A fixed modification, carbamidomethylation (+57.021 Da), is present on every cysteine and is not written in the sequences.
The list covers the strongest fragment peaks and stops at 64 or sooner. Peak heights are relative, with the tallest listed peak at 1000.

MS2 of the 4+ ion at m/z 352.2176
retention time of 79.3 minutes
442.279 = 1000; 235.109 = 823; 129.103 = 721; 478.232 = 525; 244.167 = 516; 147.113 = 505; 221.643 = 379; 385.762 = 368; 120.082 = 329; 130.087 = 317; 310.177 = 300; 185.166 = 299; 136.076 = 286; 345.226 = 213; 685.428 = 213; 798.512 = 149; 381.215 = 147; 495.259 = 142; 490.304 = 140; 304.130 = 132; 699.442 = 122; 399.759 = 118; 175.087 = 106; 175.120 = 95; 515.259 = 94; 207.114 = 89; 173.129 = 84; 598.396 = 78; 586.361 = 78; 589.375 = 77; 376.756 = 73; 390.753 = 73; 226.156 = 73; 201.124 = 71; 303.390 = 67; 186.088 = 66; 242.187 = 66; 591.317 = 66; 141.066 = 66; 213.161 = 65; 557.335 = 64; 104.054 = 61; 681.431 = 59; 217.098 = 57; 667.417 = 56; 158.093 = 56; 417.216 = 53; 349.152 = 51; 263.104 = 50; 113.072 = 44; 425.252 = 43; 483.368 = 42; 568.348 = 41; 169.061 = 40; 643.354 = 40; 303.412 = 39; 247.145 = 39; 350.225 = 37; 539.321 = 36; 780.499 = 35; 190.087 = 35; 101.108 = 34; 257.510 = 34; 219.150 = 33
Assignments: 147.113 -> y1; 310.177 -> y2; 381.215 -> y3; 495.259 -> y4; 242.187 -> b2; 483.368 -> b4; 598.396 -> b5; 699.442 -> b6; 350.225 -> b6 2+; 798.512 -> b7; 399.759 -> b7 2+; 129.103 -> y1-H2O; 130.087 -> y1-NH3; 478.232 -> y4-NH3; 591.317 -> y5-NH3; 681.431 -> b6-H2O; 780.499 -> b7-H2O; 390.753 -> b7-H2O 2+; 349.152 -> int(NAY); 101.108 -> immonium K; 136.076 -> immonium Y
ID: LKKLDTVINAYK, probability 0.99
Elemental formula: C65H112N16O18 | Theoretical neutral mass: 1404.8341 Da | Precursor error: +5.1 ppm | Share of listed intensity explained: 38% | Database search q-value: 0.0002 | Measured neutral mass: 1404.841 Da | Order not shown by the fragments: L1-K2, K3-L4

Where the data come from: The biological material was derived from Drosophila melanogaster. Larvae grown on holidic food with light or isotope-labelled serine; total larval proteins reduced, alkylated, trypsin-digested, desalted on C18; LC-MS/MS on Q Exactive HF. The protein sample was treated with trypsin for digestion. Ion dissociation was performed by HCD.